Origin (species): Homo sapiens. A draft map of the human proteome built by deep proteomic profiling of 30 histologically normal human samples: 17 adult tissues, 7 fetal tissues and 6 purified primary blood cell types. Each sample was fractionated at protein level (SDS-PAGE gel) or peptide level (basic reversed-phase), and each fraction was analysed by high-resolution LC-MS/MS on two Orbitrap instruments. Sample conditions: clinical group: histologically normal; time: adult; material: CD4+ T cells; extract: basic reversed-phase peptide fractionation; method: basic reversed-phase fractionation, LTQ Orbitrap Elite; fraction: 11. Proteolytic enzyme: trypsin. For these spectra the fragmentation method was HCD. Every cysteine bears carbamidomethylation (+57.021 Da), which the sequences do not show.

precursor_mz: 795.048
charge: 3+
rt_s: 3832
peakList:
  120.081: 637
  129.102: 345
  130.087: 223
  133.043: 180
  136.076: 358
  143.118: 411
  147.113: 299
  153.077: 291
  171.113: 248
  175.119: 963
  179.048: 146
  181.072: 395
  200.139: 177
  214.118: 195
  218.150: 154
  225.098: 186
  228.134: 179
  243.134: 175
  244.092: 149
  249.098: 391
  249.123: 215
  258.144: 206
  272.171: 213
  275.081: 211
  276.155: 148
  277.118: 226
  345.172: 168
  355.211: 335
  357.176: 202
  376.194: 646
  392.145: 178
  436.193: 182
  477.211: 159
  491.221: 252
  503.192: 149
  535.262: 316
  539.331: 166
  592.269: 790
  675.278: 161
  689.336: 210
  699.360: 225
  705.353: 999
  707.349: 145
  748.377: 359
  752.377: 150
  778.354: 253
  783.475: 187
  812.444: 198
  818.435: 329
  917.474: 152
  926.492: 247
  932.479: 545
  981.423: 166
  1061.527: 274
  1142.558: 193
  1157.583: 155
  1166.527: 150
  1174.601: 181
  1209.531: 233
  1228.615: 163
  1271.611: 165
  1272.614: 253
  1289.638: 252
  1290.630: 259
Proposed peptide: [+43.0058]-HPSAVTACNLDLENLITDSNR (0.99)
Chemical formula: C97H159N31O37S; Calculated mass: 2382.1234 Da; Backbone bonds with an ion: 15 of 20; From protein: Coatomer subunit gamma-2 (COPG2, Q9UBF2); Organism: Homo sapiens; Neutral mass: 2382.122 Da; Order not shown by the fragments: P2-A4, T6-A7, C8-N9, S19-N20
Identified fragments: {"Imm-C(cam)": 133.043, "int(AV-CO)": 143.118, "a1+": 153.077, "int(AV)": 171.113, "y1+": 175.119, "b1+": 181.072, "int(NL-CO)": 200.139, "int(NL)": 228.134, "int(LE)": 243.134, "int(EN)": 244.092, "int(SAV)": 258.144, "int(CN)": 275.081, "b7-H2O++": 345.172, "int(LEN)": 357.176, "y3+": 376.194, "b4+": 436.193, "y4+": 491.221, "int(CNLD)": 503.192, "b5+": 535.262, "y5+": 592.269, "b7-H2O+": 689.336, "y6+": 705.353, "b7+": 707.349, "y7+": 818.435, "y8+": 932.479, "b9+": 981.423, "y9+": 1061.527, "y10-NH3+": 1157.583, "y10+": 1174.601, "b11+": 1209.531, "y11-H2O+": 1271.611, "y11-NH3+": 1272.614, "y11+": 1289.638}